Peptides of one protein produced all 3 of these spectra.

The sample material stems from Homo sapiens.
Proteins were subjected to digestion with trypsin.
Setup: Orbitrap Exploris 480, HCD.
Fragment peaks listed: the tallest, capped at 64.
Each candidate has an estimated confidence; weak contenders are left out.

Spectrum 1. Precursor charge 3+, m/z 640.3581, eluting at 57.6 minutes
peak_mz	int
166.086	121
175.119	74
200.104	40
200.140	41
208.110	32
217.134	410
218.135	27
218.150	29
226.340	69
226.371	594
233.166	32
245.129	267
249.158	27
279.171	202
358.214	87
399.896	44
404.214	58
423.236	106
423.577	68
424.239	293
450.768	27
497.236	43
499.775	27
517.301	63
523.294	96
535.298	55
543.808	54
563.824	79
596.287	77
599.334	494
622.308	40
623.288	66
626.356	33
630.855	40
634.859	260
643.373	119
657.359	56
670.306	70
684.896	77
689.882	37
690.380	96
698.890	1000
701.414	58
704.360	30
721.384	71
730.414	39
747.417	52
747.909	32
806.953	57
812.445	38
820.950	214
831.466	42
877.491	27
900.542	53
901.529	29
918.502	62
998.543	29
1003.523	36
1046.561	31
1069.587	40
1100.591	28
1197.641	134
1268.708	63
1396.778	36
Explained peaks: y1 = 166.086; y2 = 279.171; y4 = 523.294; b2 = 200.140; b9 = 900.542; b11++ = 563.824; b13 = 1268.708; b13++ = 634.859; b14 = 1396.778; b14++ = 698.890; b15++ = 747.417; b16++ = 820.950; b17++ = 877.491; y11-H2O = 1197.641; b14-H2O++ = 689.882; b14-NH3++ = 690.380; b16-NH3++ = 812.445; internal AQ = 200.104; internal PF-CO = 217.134; internal PF = 245.129; internal PFL = 358.214; internal PEAAQ = 497.236
Top candidate: KAPPRPGPVPEAAQPFLF 99%

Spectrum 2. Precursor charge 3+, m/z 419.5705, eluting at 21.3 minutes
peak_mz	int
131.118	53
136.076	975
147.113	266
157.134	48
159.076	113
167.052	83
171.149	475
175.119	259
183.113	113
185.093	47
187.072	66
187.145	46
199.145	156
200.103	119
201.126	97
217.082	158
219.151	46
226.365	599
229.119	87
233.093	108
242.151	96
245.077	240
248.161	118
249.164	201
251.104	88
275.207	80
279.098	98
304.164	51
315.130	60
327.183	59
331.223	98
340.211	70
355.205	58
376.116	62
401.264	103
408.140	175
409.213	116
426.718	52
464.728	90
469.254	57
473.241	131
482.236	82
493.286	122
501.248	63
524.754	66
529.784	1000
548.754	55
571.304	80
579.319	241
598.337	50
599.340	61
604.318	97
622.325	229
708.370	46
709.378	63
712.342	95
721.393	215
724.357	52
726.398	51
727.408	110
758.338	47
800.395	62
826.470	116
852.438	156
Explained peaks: y1 = 175.119; y2 = 331.223; y6++ = 409.213; y7++ = 473.241; y8++ = 529.784; y9++ = 579.319; b2 = 199.145; y6-NH3 = 800.395; y7-NH3++ = 464.728; a2 = 171.149
Top candidate: VVLQVEEERR 99%

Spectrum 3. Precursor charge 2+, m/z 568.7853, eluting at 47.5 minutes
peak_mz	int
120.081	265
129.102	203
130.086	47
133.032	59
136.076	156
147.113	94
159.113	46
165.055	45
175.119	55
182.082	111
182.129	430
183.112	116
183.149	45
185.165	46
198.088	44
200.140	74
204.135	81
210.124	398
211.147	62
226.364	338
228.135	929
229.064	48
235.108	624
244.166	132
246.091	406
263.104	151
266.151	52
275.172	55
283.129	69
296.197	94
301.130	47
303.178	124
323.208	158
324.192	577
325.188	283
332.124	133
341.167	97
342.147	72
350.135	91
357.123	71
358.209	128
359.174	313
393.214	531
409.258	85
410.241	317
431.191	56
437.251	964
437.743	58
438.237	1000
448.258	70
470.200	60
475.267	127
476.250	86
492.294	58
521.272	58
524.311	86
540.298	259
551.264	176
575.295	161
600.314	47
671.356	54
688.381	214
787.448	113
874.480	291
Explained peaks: y1 = 147.113; y2 = 204.135; y3 = 275.172; y4 = 438.237; y5 = 575.295; y6 = 688.381; y7 = 787.448; y8 = 874.480; y8++ = 437.743; b2 = 263.104; b3 = 350.135; y1-H2O = 129.102; y1-NH3 = 130.086; y6-NH3 = 671.356; b3-H2O = 332.124; b4-H2O = 431.191; a2 = 235.108; internal SVLH = 437.251; Imm-F = 120.081; Imm-Y = 136.076
Top candidate: DFSVLHYAGK 90%

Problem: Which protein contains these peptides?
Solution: Myosin-14 (MYH14, Q7Z406).